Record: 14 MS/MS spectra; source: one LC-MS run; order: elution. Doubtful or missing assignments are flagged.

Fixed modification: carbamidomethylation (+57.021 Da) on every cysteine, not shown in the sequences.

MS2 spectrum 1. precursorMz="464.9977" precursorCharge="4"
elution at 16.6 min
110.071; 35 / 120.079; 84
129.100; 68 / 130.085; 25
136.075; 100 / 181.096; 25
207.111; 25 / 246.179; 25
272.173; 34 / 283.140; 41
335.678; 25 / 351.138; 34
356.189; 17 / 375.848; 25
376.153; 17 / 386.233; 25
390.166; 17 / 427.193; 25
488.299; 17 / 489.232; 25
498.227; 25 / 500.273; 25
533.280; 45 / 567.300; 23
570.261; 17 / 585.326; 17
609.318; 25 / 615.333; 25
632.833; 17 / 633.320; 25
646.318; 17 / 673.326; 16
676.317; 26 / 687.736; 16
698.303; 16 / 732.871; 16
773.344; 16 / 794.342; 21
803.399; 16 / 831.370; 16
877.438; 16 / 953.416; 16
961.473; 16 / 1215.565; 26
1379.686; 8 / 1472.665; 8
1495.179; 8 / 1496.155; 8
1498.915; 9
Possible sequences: not identified

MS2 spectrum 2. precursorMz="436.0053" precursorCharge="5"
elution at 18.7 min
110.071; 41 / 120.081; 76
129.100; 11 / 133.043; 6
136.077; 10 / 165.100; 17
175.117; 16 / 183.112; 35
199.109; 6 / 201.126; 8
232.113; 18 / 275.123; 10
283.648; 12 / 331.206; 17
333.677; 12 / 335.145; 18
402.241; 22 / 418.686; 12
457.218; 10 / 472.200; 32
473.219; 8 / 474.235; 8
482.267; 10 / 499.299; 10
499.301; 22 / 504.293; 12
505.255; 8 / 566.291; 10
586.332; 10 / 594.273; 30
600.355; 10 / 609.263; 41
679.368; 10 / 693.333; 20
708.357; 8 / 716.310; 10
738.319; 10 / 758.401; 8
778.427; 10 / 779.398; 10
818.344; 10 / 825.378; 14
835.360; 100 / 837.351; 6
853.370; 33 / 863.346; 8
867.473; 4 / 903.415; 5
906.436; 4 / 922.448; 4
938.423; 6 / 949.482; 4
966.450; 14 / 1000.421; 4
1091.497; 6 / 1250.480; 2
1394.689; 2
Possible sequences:
  EVFCVGGRGEHIPEHHCR (90%)
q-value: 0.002
Peak assignments: imm(H) 110.071 | imm(F) 120.081 | imm(C(cam)) 133.043 | y1 175.117 | a2 201.126 | internal HH 275.123 | y2 335.145 | y3 472.200 | b9-NH3²⁺ 473.219 | y4 609.263 | y5 738.319 | y6-NH3 818.344 | y6 835.360 | b10 1091.497

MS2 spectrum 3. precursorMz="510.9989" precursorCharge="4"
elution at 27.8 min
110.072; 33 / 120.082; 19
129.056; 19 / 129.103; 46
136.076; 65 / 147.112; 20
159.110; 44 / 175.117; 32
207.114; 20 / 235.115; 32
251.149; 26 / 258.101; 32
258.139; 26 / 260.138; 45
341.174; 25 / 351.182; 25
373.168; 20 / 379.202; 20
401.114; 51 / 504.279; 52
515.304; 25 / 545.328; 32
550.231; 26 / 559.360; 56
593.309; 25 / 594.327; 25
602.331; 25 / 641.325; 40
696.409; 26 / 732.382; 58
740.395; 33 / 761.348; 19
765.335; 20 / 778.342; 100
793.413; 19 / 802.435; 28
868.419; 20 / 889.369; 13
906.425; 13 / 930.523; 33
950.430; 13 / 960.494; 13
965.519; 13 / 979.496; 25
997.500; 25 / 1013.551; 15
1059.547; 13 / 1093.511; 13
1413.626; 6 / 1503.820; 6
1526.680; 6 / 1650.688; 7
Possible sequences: unidentified

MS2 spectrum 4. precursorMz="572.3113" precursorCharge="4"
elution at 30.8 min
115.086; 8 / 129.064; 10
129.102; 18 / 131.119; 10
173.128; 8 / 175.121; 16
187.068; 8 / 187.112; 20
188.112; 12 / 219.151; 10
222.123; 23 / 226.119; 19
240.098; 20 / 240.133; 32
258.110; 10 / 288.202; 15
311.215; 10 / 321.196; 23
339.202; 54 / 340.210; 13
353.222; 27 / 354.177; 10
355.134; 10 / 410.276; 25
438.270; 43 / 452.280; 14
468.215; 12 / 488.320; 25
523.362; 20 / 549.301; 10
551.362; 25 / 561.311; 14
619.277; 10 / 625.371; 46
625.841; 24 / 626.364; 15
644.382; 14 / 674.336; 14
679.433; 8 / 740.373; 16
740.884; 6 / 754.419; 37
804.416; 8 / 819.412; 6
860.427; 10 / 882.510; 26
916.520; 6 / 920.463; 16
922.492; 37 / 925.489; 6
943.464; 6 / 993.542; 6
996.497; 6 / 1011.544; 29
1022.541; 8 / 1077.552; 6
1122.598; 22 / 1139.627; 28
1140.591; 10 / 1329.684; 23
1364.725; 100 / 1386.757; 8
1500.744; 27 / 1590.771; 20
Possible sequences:
  (pyro)-QKVVLQQDPQQEKEHSILR (99%)
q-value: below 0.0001
Peak assignments: y1 175.121 | b2-H2O 222.123 | internal PQ 226.119 | internal QE-H2O 240.098 | b2 240.133 | internal QE 258.110 | y2 288.202 | b3-H2O 321.196 | b3 339.202 | b6²⁺ 340.210 | internal PQQ 354.177 | a4 410.276 | b4 438.270 | y4 488.320 | a5 523.362 | b5 551.362 | y9-H2O²⁺ 561.311 | y5 625.371 | y12²⁺ 740.373 | y6 754.419 | y13²⁺ 804.416 | y7 882.510 | b8 922.492 | b16²⁺ 943.464 | y8-H2O 993.542 | y8 1011.544 | y9-NH3 1122.598 | y9 1139.627 | y11 1364.725 | y13-NH3 1590.771

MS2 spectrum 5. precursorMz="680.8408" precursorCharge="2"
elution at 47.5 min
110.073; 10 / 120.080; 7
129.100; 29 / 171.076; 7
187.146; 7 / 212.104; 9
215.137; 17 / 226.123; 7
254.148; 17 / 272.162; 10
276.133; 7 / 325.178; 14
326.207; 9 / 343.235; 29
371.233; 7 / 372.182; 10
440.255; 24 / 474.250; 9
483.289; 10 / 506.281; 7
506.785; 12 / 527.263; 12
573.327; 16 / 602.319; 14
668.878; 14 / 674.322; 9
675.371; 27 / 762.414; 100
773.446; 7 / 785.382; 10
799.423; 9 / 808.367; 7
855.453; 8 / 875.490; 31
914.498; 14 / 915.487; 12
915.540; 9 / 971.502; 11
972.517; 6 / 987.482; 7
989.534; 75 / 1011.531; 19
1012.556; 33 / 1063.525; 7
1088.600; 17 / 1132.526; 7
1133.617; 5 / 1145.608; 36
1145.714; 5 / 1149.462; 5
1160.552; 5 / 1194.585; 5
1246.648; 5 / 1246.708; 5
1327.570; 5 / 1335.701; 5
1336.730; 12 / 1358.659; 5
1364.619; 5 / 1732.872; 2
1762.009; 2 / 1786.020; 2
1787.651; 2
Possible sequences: unidentified

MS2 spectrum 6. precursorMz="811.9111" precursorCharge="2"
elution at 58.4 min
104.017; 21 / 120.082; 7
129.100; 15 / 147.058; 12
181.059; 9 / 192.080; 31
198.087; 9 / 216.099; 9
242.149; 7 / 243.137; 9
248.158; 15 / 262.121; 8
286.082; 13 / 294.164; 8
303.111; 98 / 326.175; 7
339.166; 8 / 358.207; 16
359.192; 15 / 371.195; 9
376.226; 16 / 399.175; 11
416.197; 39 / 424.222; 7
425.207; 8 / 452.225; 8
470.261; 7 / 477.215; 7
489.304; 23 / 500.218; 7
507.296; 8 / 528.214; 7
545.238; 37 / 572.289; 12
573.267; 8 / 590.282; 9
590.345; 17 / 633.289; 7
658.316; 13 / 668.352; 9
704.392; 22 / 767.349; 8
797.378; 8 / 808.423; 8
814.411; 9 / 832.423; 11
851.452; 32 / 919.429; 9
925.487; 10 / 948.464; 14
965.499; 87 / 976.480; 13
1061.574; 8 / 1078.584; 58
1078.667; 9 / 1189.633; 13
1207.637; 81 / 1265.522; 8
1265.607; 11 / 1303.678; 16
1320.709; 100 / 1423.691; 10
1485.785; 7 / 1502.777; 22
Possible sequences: no reliable match

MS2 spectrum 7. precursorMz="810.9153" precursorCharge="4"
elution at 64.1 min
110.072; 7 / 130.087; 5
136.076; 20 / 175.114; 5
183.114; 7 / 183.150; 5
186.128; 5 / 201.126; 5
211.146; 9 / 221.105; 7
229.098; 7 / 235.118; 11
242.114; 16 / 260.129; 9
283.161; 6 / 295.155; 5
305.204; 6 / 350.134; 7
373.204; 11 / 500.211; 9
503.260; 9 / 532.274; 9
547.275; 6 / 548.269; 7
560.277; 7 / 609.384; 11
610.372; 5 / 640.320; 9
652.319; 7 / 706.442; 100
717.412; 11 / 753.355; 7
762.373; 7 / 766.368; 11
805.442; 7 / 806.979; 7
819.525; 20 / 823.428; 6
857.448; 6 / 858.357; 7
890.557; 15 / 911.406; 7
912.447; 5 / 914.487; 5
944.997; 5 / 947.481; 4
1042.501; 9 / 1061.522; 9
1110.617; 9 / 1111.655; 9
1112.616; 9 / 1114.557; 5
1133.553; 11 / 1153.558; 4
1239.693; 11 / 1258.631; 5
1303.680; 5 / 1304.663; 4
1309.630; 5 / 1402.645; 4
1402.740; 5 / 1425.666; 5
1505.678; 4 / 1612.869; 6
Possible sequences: no peptide assigned

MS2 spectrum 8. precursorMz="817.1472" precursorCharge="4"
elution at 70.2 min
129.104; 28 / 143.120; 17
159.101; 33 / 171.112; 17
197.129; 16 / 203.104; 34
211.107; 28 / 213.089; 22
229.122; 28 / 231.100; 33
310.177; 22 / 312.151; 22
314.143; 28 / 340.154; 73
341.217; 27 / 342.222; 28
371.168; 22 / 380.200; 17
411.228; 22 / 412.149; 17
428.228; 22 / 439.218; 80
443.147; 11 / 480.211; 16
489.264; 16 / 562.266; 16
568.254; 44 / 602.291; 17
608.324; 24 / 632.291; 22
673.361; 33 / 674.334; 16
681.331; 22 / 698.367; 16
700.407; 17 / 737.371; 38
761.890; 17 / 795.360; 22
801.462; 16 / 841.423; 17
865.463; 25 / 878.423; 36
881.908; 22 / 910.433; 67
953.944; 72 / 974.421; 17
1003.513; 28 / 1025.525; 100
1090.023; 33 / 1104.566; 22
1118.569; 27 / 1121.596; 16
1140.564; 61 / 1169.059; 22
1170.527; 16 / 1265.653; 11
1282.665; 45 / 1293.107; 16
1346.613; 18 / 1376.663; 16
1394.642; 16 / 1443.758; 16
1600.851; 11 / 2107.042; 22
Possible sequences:
  (pyro)-QVEVELFTETTVSGSSEITENHKQSM(ox)SLR (90%)
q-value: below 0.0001
Peak assignments: b2 211.107 | a3 312.151 | b3 340.154 | b4 439.218 | b5 568.254 | y6-CH4SO 673.361 | y6 737.371 | y7-CH4SO 801.462 | y7 865.463 | y15²⁺ 881.908 | y16²⁺ 910.433 | y17²⁺ 953.944 | y21²⁺ 1169.059 | y23²⁺ 1293.107 | y19 2107.042

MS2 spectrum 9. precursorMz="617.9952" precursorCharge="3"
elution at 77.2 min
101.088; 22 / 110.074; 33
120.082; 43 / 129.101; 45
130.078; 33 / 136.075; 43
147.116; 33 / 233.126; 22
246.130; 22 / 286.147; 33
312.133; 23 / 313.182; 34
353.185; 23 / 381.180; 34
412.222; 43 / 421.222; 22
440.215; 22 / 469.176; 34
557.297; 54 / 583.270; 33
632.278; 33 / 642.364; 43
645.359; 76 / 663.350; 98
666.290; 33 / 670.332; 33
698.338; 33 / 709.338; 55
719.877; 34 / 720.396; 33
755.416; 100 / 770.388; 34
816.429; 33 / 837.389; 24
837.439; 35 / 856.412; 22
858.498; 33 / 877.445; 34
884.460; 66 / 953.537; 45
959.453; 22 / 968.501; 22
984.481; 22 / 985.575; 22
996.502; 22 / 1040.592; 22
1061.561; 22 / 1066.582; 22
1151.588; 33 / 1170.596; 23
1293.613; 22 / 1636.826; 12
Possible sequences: unassigned

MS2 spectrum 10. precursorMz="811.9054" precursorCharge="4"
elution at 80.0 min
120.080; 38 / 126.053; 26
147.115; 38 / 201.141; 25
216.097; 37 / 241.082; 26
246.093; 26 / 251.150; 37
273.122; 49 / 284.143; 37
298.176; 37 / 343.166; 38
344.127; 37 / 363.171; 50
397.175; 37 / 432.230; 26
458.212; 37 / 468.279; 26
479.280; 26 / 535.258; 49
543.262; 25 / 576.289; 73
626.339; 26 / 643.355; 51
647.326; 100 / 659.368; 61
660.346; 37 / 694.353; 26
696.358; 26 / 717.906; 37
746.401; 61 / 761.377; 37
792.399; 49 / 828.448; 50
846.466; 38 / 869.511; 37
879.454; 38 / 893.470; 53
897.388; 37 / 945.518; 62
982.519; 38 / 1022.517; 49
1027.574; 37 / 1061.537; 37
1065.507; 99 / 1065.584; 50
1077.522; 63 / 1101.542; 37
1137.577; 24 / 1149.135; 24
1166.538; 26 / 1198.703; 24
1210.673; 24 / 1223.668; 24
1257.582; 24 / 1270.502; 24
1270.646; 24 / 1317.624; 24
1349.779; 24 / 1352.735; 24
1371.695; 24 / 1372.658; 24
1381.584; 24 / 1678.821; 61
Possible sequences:
  TPVCPPSKSPATLSDSALDALAGDFVAPSSASK (90%)
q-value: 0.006
Peak assignments: imm(F) 120.080 | y1 147.115 | b3 298.176 | b4 458.212 | y6 576.289 | y7 647.326 | b13-NH3²⁺ 660.346 | y8 746.401 | b15-NH3²⁺ 761.377 | y9 893.470 | y11 1065.507 | y24-NH3²⁺ 1137.577 | b17-H2O 1678.821

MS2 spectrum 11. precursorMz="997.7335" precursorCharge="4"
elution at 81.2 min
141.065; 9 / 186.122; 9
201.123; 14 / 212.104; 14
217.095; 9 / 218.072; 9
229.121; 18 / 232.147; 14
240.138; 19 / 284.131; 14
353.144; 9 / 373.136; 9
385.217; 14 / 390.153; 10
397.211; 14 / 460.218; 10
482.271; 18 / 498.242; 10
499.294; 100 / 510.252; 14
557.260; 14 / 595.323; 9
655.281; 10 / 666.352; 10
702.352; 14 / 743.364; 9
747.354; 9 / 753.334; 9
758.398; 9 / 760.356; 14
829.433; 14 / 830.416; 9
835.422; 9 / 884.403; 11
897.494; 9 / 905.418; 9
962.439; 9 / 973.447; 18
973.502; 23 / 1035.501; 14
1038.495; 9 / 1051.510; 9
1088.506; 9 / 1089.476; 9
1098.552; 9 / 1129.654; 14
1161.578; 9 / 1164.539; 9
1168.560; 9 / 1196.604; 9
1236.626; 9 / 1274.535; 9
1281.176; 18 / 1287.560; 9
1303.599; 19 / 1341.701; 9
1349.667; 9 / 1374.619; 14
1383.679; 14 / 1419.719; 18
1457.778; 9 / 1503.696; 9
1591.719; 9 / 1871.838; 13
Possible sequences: unidentified

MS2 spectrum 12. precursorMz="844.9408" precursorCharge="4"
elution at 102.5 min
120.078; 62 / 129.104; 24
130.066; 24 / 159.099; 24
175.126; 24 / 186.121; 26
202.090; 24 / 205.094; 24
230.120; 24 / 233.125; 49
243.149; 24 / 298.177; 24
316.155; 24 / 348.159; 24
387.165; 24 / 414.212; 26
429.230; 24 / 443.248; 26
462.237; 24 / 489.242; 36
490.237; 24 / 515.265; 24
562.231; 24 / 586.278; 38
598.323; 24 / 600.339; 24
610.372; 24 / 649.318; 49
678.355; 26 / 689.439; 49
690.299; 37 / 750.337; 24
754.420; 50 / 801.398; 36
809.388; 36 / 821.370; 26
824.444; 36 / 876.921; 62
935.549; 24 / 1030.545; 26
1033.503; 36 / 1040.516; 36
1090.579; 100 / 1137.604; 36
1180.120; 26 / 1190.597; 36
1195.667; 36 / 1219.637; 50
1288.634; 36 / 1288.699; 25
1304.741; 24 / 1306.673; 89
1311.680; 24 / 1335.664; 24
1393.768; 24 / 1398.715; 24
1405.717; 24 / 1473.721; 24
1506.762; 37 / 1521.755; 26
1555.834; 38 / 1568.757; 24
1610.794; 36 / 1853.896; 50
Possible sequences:
  SAAPYPLTPNSVLIVTMDTVSETANDSKLSVR (90%)
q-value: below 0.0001
Peak assignments: b5 490.237 | y6 689.439 | b8 801.398 | y16²⁺ 876.921 | y10 1090.579 | y11 1219.637 | y12-H2O 1288.634 | y12 1306.673 | b13 1311.680 | y13 1405.717 | y14 1506.762 | y17 1853.896

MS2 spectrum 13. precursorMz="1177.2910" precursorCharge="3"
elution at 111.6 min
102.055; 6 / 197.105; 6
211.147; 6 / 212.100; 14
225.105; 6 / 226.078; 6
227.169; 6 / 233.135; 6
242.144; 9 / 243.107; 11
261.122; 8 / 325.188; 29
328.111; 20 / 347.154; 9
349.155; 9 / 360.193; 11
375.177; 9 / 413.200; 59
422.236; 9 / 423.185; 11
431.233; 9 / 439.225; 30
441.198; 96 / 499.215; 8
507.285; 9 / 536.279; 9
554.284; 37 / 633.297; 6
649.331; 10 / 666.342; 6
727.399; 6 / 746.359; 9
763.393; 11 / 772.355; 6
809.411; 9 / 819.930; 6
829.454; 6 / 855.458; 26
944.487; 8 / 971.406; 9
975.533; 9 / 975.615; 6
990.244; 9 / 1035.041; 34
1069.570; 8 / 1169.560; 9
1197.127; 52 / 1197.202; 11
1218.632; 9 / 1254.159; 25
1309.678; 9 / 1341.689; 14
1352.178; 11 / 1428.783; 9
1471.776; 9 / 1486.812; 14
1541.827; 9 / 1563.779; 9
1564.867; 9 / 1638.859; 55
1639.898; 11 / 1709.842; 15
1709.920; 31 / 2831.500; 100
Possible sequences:
  QSEILQPVQNPNLPYVAPISGGLREGMAFYLK (90%)
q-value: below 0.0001
Peak assignments: imm(E) 102.055 | internal QN 243.107 | internal PY 261.122 | internal QPV 325.188 | b3-NH3 328.111 | internal PYV 360.193 | internal PNLP 422.236 | internal PVQN 439.225 | b4-NH3 441.198 | internal PVQNP 536.279 | b5-NH3 554.284 | y15²⁺ 819.930 | y16²⁺ 855.458 | y19²⁺ 1035.041 | y22²⁺ 1197.127 | y23²⁺ 1254.159 | y24-NH3²⁺ 1309.678 | y12 1341.689 | b28-H2O²⁺ 1471.776 | y14 1541.827 | y15 1638.859 | y16 1709.920 | y26 2831.500

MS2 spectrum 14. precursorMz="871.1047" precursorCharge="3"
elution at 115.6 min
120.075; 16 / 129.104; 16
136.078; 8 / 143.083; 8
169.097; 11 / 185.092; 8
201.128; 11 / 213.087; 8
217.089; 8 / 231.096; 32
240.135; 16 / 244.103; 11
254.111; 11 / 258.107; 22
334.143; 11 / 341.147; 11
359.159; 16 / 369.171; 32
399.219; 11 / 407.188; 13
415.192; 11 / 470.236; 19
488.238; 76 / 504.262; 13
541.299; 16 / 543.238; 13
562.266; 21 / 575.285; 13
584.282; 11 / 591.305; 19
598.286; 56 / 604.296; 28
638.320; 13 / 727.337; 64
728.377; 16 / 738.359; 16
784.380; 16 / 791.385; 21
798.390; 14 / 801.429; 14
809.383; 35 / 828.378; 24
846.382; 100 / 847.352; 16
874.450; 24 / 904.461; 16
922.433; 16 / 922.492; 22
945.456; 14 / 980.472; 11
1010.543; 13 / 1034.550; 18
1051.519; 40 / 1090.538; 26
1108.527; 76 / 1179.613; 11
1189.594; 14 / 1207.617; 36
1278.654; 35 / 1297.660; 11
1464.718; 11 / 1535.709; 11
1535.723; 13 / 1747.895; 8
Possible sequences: not identified

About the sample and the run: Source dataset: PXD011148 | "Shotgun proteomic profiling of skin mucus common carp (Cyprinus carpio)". The biological material was derived from Cyprinus carpio. Mucus solubilized in urea/thiourea/CHAPS lysis buffer, sonicated; 1D SDS-PAGE, silver staining, in-gel trypsin digestion; nano-LC on a 25 cm PepMap C18 column, TripleTOF 5600+ with IDA library runs and SWATH quantification. The sample: material: skin mucus; treatment: non-exposed control; group: non-exposed control. Protease for the digest: trypsin. Measurements were performed with TripleTOF 5600 as the instrument.